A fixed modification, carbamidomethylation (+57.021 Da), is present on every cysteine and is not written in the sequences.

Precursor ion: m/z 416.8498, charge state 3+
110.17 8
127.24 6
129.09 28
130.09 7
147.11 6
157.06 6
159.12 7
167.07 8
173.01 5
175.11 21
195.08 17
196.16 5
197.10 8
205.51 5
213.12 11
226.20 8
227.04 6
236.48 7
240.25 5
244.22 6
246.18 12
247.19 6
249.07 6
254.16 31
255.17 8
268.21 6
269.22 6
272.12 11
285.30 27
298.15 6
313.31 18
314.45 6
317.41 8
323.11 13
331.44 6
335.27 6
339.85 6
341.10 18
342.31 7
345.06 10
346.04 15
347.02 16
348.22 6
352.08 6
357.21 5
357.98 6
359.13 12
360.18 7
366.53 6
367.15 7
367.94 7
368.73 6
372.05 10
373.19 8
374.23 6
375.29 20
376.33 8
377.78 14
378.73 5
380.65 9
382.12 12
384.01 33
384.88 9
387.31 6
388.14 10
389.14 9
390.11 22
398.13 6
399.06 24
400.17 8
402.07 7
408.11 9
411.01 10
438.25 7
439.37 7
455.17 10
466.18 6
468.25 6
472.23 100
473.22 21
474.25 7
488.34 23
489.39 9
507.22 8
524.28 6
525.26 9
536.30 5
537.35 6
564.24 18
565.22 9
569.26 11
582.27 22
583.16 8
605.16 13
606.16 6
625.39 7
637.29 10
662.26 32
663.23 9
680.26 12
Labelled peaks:
129.09,a1
175.11,y1
226.20,a2
254.16,b2
285.30,y5^2
323.11,b3-98
375.29,y3
384.01,prec-98^3
411.01,prec-18^3
472.23,y4
525.26,b5-98
536.30,b4
569.26,y5
582.27,b6-98
583.16,b6-98 isotope
662.26,b6-18
663.23,b6-18 isotope
680.26,b6
Proposed sequence: RPS[Phospho]DSGPPAER, fairly high, 95%
Mods: phosphorylation on S3
Molecular formula: C47H78N17O21P
Cleavages seen: 6 of 10
Neutral mass: 1247.528 Da
Stretches of unproven order: R1-P2, S3-D4, S5-G6, A9-E10

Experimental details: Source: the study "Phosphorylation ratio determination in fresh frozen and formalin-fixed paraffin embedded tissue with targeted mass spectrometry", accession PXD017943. Organism: Homo sapiens. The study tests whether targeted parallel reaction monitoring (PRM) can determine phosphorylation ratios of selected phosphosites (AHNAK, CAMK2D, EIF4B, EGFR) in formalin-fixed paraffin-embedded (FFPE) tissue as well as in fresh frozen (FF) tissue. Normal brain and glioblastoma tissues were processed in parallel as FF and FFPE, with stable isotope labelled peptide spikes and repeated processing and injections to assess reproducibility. Experimental condition: material: fresh frozen brain tissue; clinical group: normal brain. The mass spectrometer used for acquisition was Orbitrap Fusion Lumos. Fragment masses are of low resolution, good to about 0.5 m/z.